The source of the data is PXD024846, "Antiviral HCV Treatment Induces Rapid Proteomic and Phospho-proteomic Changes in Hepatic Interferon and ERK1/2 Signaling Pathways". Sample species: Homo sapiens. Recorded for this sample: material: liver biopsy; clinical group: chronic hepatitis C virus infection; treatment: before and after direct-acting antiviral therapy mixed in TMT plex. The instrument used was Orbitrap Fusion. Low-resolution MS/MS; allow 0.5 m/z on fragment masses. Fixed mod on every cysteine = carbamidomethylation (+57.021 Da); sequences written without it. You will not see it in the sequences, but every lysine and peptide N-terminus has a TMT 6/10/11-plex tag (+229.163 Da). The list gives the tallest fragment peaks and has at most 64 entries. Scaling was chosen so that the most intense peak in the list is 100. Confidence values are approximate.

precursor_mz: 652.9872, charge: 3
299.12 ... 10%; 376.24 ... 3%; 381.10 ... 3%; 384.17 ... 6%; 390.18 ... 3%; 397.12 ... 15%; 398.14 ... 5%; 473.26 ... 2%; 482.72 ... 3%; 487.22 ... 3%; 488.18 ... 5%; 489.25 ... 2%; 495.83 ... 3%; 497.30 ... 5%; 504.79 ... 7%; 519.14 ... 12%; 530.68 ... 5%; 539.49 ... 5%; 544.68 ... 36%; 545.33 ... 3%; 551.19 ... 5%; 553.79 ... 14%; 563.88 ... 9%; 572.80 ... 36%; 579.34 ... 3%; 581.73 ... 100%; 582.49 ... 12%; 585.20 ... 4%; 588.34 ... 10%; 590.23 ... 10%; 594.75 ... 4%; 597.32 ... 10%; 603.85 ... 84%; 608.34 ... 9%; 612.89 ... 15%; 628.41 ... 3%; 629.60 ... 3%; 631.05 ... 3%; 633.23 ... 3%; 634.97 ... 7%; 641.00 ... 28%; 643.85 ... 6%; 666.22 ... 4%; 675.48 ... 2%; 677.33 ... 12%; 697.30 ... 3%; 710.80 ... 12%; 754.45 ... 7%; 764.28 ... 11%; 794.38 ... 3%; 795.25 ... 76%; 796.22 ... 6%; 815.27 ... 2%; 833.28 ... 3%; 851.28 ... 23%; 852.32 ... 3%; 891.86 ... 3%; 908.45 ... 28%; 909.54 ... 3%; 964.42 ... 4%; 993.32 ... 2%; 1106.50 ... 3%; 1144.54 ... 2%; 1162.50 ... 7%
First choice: S[Phospho]STPLPTISSSAENTR
Posterior probability: 40%
Lower-ranked matches: SST[Phospho]PLPTISSSAENTR, 35%; SS[Phospho]TPLPTISSSAENTR, 20%
The peaks do not settle the modification site.
Ions assigned (first sequence): y(3) (390.18), b(1) (397.12), b(1) M+1 (398.14), y(9)++ (482.72), b(3)-H3PO4 (487.22), b(8)-H3PO4++ (504.79), y(4) (519.14), b(8)-H2O++ (544.68), b(8)++ (553.79), y(11)-H2O++ (572.80), y(11)++ (581.73), b(3) (585.20), b(9)-H2O++ (588.34), y(5) (590.23), b(9)++ (597.32), b(10)++ (641.00), y(6) (677.33), b(5)-H3PO4 (697.30), b(12)-H2O++ (710.80), y(7) (764.28), b(6)-H3PO4 (794.38), b(5) (795.25), b(5) M+1 (796.22), y(8) (851.28), y(8) M+1 (852.32), b(15)++ (891.86), y(9) (964.42), b(7) (993.32), b(8) (1106.50), y(11)-H2O (1144.54), y(11) (1162.50)